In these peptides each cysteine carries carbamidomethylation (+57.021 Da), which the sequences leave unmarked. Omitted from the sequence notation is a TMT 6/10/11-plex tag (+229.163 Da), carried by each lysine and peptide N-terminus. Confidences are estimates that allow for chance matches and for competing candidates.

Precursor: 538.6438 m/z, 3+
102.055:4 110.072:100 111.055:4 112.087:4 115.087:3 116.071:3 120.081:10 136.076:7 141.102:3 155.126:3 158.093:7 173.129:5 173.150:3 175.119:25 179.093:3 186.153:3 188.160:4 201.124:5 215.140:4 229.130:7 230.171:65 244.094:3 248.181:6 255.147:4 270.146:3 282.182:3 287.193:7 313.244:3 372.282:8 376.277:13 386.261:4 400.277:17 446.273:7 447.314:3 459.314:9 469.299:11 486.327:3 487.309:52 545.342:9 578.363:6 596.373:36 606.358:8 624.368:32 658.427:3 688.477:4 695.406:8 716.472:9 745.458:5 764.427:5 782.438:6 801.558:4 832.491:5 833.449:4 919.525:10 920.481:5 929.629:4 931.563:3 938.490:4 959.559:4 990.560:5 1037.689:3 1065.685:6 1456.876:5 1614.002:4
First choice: GISHASSSIVSLAR (confidence 0.99)
Modifications: only the fixed ones
Formula: C66[13C]4H121N20[15N]O22
Theoretical neutral mass: 1612.9100 Da
Backbone bonds with an ion: 11 of 13
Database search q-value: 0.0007
Residues the ladder does not order: S11-A13
Explained peaks: 110.072 is imm(H); 230.171 is whole tag; 487.309 is b3; 596.373 is a4; 624.368 is b4; 175.119 is y1; 400.277 is b2; 469.299 is b3-H2O; 919.525 is y9; 545.342 is y5; 459.314 is a3; 695.406 is b5; 606.358 is b4-H2O; 372.282 is a2; 229.130 is y2-NH3; 446.273 is y4; 287.193 is b1; 158.093 is y1-NH3; 782.438 is b6; 764.427 is b6-H2O; 832.491 is y8; 201.124 is int IS; 745.458 is y7; 173.129 is int IS-CO; 990.560 is y10; 112.087 is imm(R-NH3); 938.490 is b8-H2O; 658.427 is y6

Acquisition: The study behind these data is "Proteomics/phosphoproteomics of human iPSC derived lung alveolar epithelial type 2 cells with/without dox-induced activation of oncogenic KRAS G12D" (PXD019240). Sample from Homo sapiens. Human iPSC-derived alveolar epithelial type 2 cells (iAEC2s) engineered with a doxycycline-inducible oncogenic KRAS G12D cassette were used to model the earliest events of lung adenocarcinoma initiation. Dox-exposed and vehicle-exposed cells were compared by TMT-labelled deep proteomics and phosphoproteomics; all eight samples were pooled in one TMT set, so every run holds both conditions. Sample details: strain: iPSC line with NKX2-1 GFP and SFTPC tdTomato reporters; material: iPSC-derived alveolar epithelial type 2 cells; genotype: doxycycline-inducible KRAS G12D in AAVS1; extract: whole proteome; tmt mix: doxycycline vs vehicle. Digest: trypsin. MS used: Q Exactive HF-X. These are deconvoluted peaks, so an ion of higher charge, the precursor included, can appear at its 1+ m/z.